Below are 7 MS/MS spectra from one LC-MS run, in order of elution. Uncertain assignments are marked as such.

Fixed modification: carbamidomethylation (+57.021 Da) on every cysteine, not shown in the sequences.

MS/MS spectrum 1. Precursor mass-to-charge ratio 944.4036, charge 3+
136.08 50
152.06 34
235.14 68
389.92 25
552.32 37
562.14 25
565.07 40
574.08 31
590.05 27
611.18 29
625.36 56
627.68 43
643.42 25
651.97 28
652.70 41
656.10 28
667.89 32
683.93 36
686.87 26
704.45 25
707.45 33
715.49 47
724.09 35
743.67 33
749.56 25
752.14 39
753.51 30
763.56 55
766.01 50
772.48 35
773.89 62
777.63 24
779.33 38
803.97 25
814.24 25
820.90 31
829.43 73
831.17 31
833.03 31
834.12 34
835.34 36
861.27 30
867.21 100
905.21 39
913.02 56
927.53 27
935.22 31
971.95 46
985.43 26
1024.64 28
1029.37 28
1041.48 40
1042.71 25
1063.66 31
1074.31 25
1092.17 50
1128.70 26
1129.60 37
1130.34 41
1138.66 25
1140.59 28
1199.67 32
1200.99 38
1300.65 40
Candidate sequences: {"LPSSS[Phospho]PHS[Phospho]QAPSGHTASSSTNTSSTTR isolated at M+1": 0.20, "LPSSS[Phospho]PHSQAPS[Phospho]GHTASSSTNTSSTTR isolated at M+1": 0.10, "LPSS[Phospho]S[Phospho]PHSQAPSGHTASSSTNTSSTTR isolated at M+1": 0.10, "LPS[Phospho]SS[Phospho]PHSQAPSGHTASSSTNTSSTTR isolated at M+1": 0.10, "none of these": 0.50}
Peak identities (best match):
136.08 50 n/a
152.06 34 n/a
235.14 68 n/a
389.92 25 n/a
552.32 37 b5+
562.14 25 n/a
565.07 40 n/a
574.08 31 n/a
590.05 27 n/a
611.18 29 n/a
625.36 56 b11++
627.68 43 n/a
643.42 25 n/a
651.97 28 n/a
652.70 41 n/a
656.10 28 n/a
667.89 32 n/a
683.93 36 n/a
686.87 26 n/a
704.45 25 n/a
707.45 33 n/a
715.49 47 n/a
724.09 35 n/a
743.67 33 n/a
749.56 25 n/a
752.14 39 n/a
753.51 30 n/a
763.56 55 n/a
766.01 50 b14++
772.48 35 n/a
773.89 62 n/a
777.63 24 n/a
779.33 38 n/a
803.97 25 n/a
814.24 25 n/a
820.90 31 n/a
829.43 73 n/a
831.17 31 n/a
833.03 31 n/a
834.12 34 n/a
835.34 36 n/a
861.27 30 n/a
867.21 100 y8+
905.21 39 n/a
913.02 56 n/a
927.53 27 n/a
935.22 31 n/a
971.95 46 n/a
985.43 26 n/a
1024.64 28 n/a
1029.37 28 n/a
1041.48 40 y10+
1042.71 25 n/a
1063.66 31 n/a
1074.31 25 n/a
1092.17 50 n/a
1128.70 26 y11+
1129.60 37 n/a
1130.34 41 n/a
1138.66 25 n/a
1140.59 28 n/a
1199.67 32 y12+
1200.99 38 n/a
1300.65 40 y13+

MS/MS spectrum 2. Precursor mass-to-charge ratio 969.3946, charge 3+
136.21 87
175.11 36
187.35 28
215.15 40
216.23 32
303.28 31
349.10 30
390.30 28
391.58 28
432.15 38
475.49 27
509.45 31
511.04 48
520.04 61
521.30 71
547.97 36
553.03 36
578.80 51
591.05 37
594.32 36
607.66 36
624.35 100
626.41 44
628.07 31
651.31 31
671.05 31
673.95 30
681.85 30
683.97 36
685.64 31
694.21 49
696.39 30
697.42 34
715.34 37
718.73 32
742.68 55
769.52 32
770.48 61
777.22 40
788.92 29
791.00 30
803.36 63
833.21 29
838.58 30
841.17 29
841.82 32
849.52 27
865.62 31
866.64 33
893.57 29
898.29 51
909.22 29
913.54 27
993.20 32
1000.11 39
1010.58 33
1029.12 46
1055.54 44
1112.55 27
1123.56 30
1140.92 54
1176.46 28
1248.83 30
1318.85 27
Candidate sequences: {"ITS[Phospho]QGDLEADGSS[Phospho]DEETEQEPHSKR isolated at M+1": 0.60, "ITS[Phospho]QGDLEADGS[Phospho]SDEETEQEPHSKR isolated at M+1": 0.20, "ITS[Phospho]QGDLEADGSSDEET[Phospho]EQEPHSKR isolated at M+1": 0.05, "none of these": 0.15}
Protein: Vacuolar transporter chaperone complex subunit 2 (VTC2, P43585) | Residues: 604-628 | Species: Saccharomyces cerevisiae
Peak identities (best match):
136.21 87 n/a
175.11 36 y1+
187.35 28 n/a
215.15 40 b2+
216.23 32 n/a
303.28 31 y2+
349.10 30 n/a
390.30 28 y3+
391.58 28 n/a
432.15 38 n/a
475.49 27 n/a
509.45 31 n/a
511.04 48 n/a
520.04 61 n/a
521.30 71 n/a
547.97 36 n/a
553.03 36 n/a
578.80 51 b12-H3PO4++
591.05 37 n/a
594.32 36 n/a
607.66 36 n/a
624.35 100 y5+
626.41 44 n/a
628.07 31 b12++
651.31 31 n/a
671.05 31 n/a
673.95 30 n/a
681.85 30 n/a
683.97 36 n/a
685.64 31 n/a
694.21 49 n/a
696.39 30 n/a
697.42 34 b7-H3PO4+
715.34 37 n/a
718.73 32 n/a
742.68 55 y12++
769.52 32 n/a
770.48 61 n/a
777.22 40 n/a
788.92 29 n/a
791.00 30 n/a
803.36 63 n/a
833.21 29 b15++
838.58 30 n/a
841.17 29 n/a
841.82 32 n/a
849.52 27 n/a
865.62 31 n/a
866.64 33 n/a
893.57 29 n/a
898.29 51 y15++ or b16++
909.22 29 n/a
913.54 27 n/a
993.20 32 n/a
1000.11 39 n/a
1010.58 33 y8+
1029.12 46 n/a
1055.54 44 n/a
1112.55 27 y19++
1123.56 30 n/a
1140.92 54 n/a
1176.46 28 n/a
1248.83 30 n/a
1318.85 27 n/a

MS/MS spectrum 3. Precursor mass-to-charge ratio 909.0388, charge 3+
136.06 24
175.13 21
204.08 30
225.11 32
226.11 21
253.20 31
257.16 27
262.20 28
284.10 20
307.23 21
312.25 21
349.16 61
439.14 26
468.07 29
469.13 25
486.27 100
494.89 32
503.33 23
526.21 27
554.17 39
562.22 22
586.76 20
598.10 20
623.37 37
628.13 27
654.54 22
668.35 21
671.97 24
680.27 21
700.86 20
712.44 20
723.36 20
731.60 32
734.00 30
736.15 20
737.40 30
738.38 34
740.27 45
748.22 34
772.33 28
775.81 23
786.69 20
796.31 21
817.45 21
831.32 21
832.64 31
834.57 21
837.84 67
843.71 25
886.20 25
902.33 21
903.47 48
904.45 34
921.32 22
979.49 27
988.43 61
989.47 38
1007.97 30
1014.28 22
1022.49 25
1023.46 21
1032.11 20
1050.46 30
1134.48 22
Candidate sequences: {"LTDHSGEYFTS[Phospho]NSTS[Phospho]SLNHHSSR isolated at M+1": 0.15, "LTDHSGEYFTS[Phospho]NSTSS[Phospho]LNHHSSR isolated at M+1": 0.15, "LTDHSGEYFTS[Phospho]NS[Phospho]TSSLNHHSSR isolated at M+1": 0.10, "LTDHSGEYFTSNS[Phospho]TSS[Phospho]LNHHSSR isolated at M+1": 0.10, "none of these": 0.50}
Peak identities (best match):
136.06 24 Y immonium
175.13 21 y1+
204.08 30 n/a
225.11 32 n/a
226.11 21 n/a
253.20 31 n/a
257.16 27 n/a
262.20 28 y2+
284.10 20 n/a
307.23 21 n/a
312.25 21 y5++ or b3-H2O+
349.16 61 y3+
439.14 26 n/a
468.07 29 n/a
469.13 25 n/a
486.27 100 y4+
494.89 32 n/a
503.33 23 n/a
526.21 27 n/a
554.17 39 n/a
562.22 22 n/a
586.76 20 n/a
598.10 20 n/a
623.37 37 y5+
628.13 27 n/a
654.54 22 n/a
668.35 21 n/a
671.97 24 n/a
680.27 21 n/a
700.86 20 n/a
712.44 20 n/a
723.36 20 n/a
731.60 32 n/a
734.00 30 n/a
736.15 20 n/a
737.40 30 y6+
738.38 34 y13-H3PO4++
740.27 45 b7+
748.22 34 n/a
772.33 28 n/a
775.81 23 n/a
786.69 20 n/a
796.31 21 n/a
817.45 21 n/a
831.32 21 n/a
832.64 31 n/a
834.57 21 n/a
837.84 67 y14++
843.71 25 n/a
886.20 25 n/a
902.33 21 n/a
903.47 48 b8+
904.45 34 b8+ isotope
921.32 22 n/a
979.49 27 n/a
988.43 61 n/a
989.47 38 n/a
1007.97 30 n/a
1014.28 22 n/a
1022.49 25 a9+
1023.46 21 n/a
1032.11 20 n/a
1050.46 30 b9+
1134.48 22 n/a

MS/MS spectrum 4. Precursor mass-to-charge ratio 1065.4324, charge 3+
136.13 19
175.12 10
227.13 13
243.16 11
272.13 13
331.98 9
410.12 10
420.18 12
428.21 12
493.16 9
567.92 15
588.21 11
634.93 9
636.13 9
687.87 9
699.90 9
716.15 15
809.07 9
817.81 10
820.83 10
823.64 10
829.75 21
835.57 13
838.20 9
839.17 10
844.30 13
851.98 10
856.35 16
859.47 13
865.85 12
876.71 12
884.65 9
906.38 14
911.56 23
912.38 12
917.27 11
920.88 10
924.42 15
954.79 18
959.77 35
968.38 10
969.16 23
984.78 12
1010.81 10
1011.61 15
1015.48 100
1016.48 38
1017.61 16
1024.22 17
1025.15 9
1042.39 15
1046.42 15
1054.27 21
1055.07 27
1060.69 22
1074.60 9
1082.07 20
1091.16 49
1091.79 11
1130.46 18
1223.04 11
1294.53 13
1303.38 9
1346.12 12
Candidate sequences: {"S[Phospho]DSNQGNNQQNYQQYSQN[Deamidated]GNQQQGNNR": 0.45, "S[Phospho]DSNQGNNQQNYQQYSQNGN[Deamidated]QQQGNNR": 0.25, "none of these": 0.30}
Peak identities (best match):
136.13 19 Y immonium
175.12 10 y1+
227.13 13 n/a
243.16 11 n/a
272.13 13 b3-H3PO4+ or y2-NH3+
331.98 9 n/a
410.12 10 n/a
420.18 12 n/a
428.21 12 n/a
493.16 9 n/a
567.92 15 n/a
588.21 11 y5+
634.93 9 n/a
636.13 9 n/a
687.87 9 n/a
699.90 9 n/a
716.15 15 y6+
809.07 9 n/a
817.81 10 n/a
820.83 10 n/a
823.64 10 n/a
829.75 21 n/a
835.57 13 n/a
838.20 9 n/a
839.17 10 n/a
844.30 13 y7+
851.98 10 n/a
856.35 16 n/a
859.47 13 n/a
865.85 12 n/a
876.71 12 n/a
884.65 9 n/a
906.38 14 n/a
911.56 23 n/a
912.38 12 n/a
917.27 11 n/a
920.88 10 n/a
924.42 15 n/a
954.79 18 n/a
959.77 35 b16-H2O++
968.38 10 n/a
969.16 23 b16++
984.78 12 n/a
1010.81 10 n/a
1011.61 15 n/a
1015.48 100 y9+
1016.48 38 y9+ isotope
1017.61 16 n/a
1024.22 17 n/a
1025.15 9 n/a
1042.39 15 n/a
1046.42 15 n/a
1054.27 21 n/a
1055.07 27 n/a
1060.69 22 n/a
1074.60 9 n/a
1082.07 20 n/a
1091.16 49 n/a
1091.79 11 n/a
1130.46 18 y10+
1223.04 11 n/a
1294.53 13 n/a
1303.38 9 n/a
1346.12 12 n/a

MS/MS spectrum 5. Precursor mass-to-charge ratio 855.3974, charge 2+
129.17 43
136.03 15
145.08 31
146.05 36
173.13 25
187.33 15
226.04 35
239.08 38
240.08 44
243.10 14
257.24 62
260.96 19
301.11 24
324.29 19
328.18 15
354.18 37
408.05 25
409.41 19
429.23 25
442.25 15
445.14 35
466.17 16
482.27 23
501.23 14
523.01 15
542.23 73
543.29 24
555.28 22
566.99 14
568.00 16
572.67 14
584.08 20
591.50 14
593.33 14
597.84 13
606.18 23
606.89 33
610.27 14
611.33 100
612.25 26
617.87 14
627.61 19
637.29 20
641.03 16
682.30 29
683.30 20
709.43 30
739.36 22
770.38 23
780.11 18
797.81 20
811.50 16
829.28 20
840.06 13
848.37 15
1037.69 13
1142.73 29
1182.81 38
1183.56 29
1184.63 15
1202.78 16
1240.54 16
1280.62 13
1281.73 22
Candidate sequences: {"TAQQPQQFAPS[Phospho]PSNK isolated at M+1": 0.95}
PTMs: phosphorylation on S11 | Bonds covered: 7 of 14 | Protein: MAP kinase kinase PBS2 (PBS2, P08018) | Residues: 238-252 | Species: Saccharomyces cerevisiae
Peak identities:
129.17 43 y1-H2O+
136.03 15 n/a
145.08 31 a2+
146.05 36 n/a
173.13 25 b2+
187.33 15 n/a
226.04 35 n/a
239.08 38 n/a
240.08 44 n/a
243.10 14 y2-H2O+
257.24 62 n/a
260.96 19 n/a
301.11 24 b3+
324.29 19 n/a
328.18 15 n/a
354.18 37 n/a
408.05 25 n/a
409.41 19 n/a
429.23 25 b4+
442.25 15 n/a
445.14 35 y4+
466.17 16 n/a
482.27 23 n/a
501.23 14 n/a
523.01 15 n/a
542.23 73 n/a
543.29 24 n/a
555.28 22 n/a
566.99 14 n/a
568.00 16 n/a
572.67 14 n/a
584.08 20 n/a
591.50 14 n/a
593.33 14 n/a
597.84 13 n/a
606.18 23 n/a
606.89 33 n/a
610.27 14 n/a
611.33 100 y6-H3PO4+
612.25 26 y5+
617.87 14 n/a
627.61 19 n/a
637.29 20 b6-NH3+
641.03 16 y11++
682.30 29 y7-H3PO4+
683.30 20 n/a
709.43 30 y6+
739.36 22 n/a
770.38 23 n/a
780.11 18 n/a
797.81 20 n/a
811.50 16 n/a
829.28 20 n/a
840.06 13 n/a
848.37 15 n/a
1037.69 13 n/a
1142.73 29 n/a
1182.81 38 n/a
1183.56 29 y10+
1184.63 15 y10+ isotope
1202.78 16 n/a
1240.54 16 n/a
1280.62 13 y11+
1281.73 22 n/a

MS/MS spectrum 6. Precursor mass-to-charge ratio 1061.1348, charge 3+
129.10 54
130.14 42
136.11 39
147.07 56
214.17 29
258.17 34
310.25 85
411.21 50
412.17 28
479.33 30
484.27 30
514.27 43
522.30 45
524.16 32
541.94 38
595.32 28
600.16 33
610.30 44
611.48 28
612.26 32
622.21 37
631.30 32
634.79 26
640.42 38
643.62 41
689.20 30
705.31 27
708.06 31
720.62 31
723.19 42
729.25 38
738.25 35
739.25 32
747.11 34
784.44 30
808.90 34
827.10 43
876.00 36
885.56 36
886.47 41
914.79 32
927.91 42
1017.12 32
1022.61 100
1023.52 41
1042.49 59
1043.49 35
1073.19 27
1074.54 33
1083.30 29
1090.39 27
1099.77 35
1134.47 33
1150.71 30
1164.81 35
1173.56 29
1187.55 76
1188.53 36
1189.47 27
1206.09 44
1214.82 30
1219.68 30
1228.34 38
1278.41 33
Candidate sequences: {"VNNNADRCENSS[Phospho]FTNVQQHFQAQTYK isolated at M+1": 0.40, "VNNNADRCENS[Phospho]SFTNVQQHFQAQTYK isolated at M+1": 0.35, "VNNNADRCENSSFT[Phospho]NVQQHFQAQTYK isolated at M+1": 0.20}
Protein: G protein-coupled receptor GPR1 (GPR1, Q12361) | Residues: 582-607 | Species: Saccharomyces cerevisiae
Peak identities (best match):
129.10 54 y1-H2O+
130.14 42 n/a
136.11 39 Y immonium
147.07 56 y1+
214.17 29 b2+
258.17 34 n/a
310.25 85 y2+
411.21 50 y3+
412.17 28 n/a
479.33 30 n/a
484.27 30 n/a
514.27 43 n/a
522.30 45 n/a
524.16 32 n/a
541.94 38 n/a
595.32 28 n/a
600.16 33 n/a
610.30 44 y5+
611.48 28 n/a
612.26 32 n/a
622.21 37 n/a
631.30 32 n/a
634.79 26 n/a
640.42 38 n/a
643.62 41 n/a
689.20 30 n/a
705.31 27 n/a
708.06 31 n/a
720.62 31 n/a
723.19 42 n/a
729.25 38 n/a
738.25 35 y6+
739.25 32 n/a
747.11 34 n/a
784.44 30 b7+
808.90 34 n/a
827.10 43 n/a
876.00 36 n/a
885.56 36 y7+
886.47 41 n/a
914.79 32 n/a
927.91 42 n/a
1017.12 32 n/a
1022.61 100 y8+
1023.52 41 y8+ isotope
1042.49 59 n/a
1043.49 35 n/a
1073.19 27 n/a
1074.54 33 n/a
1083.30 29 n/a
1090.39 27 n/a
1099.77 35 b19-H3PO4++
1134.47 33 n/a
1150.71 30 y9+
1164.81 35 n/a
1173.56 29 n/a
1187.55 76 b10+
1188.53 36 b10+ isotope
1189.47 27 n/a
1206.09 44 n/a
1214.82 30 n/a
1219.68 30 n/a
1228.34 38 n/a
1278.41 33 n/a

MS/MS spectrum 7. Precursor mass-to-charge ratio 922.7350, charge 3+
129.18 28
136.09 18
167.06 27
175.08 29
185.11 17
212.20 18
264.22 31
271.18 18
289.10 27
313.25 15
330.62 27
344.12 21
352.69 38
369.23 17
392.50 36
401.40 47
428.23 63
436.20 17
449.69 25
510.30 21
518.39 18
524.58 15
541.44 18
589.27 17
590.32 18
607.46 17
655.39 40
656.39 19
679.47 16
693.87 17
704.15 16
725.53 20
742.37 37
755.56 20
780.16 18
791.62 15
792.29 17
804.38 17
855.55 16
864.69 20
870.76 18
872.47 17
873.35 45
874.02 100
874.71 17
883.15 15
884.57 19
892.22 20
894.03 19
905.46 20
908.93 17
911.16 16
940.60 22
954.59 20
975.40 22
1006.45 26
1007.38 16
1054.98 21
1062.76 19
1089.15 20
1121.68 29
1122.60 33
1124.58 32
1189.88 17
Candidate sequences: {"SDSNS[Phospho]ASSNREQDSVDTYSNIPVGR isolated at M+1": 0.30, "SDSNSASS[Phospho]NREQDSVDTYSNIPVGR isolated at M+1": 0.20, "S[Phospho]DSNSASSNREQDSVDTYSNIPVGR isolated at M+1": 0.15, "SDSNSAS[Phospho]SNREQDSVDTYSNIPVGR isolated at M+1": 0.10, "none of these": 0.25}
Peak identities (best match):
129.18 28 n/a
136.09 18 Y immonium
167.06 27 n/a
175.08 29 y1+
185.11 17 b2-H2O+
212.20 18 n/a
264.22 31 n/a
271.18 18 y5++
289.10 27 n/a
313.25 15 n/a
330.62 27 n/a
344.12 21 n/a
352.69 38 n/a
369.23 17 n/a
392.50 36 n/a
401.40 47 n/a
428.23 63 y4+
436.20 17 n/a
449.69 25 n/a
510.30 21 n/a
518.39 18 n/a
524.58 15 n/a
541.44 18 y5+
589.27 17 n/a
590.32 18 n/a
607.46 17 n/a
655.39 40 y6+
656.39 19 y6+ isotope
679.47 16 n/a
693.87 17 n/a
704.15 16 n/a
725.53 20 n/a
742.37 37 y7+
755.56 20 n/a
780.16 18 n/a
791.62 15 n/a
792.29 17 n/a
804.38 17 n/a
855.55 16 n/a
864.69 20 n/a
870.76 18 n/a
872.47 17 n/a
873.35 45 n/a
874.02 100 n/a
874.71 17 n/a
883.15 15 n/a
884.57 19 n/a
892.22 20 n/a
894.03 19 n/a
905.46 20 y8+
908.93 17 n/a
911.16 16 n/a
940.60 22 n/a
954.59 20 n/a
975.40 22 y17++
1006.45 26 y9+
1007.38 16 y9+ isotope
1054.98 21 n/a
1062.76 19 y19++
1089.15 20 y20-H2O++
1121.68 29 n/a
1122.60 33 n/a
1124.58 32 n/a
1189.88 17 n/a

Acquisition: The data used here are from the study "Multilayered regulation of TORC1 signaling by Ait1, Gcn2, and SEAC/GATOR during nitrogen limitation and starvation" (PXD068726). Material from Saccharomyces cerevisiae was analysed. Peptides were generated by digestion with trypsin. The mass spectrometer was Orbitrap Fusion Lumos. Low-resolution MS/MS; allow 0.5 m/z on fragment masses.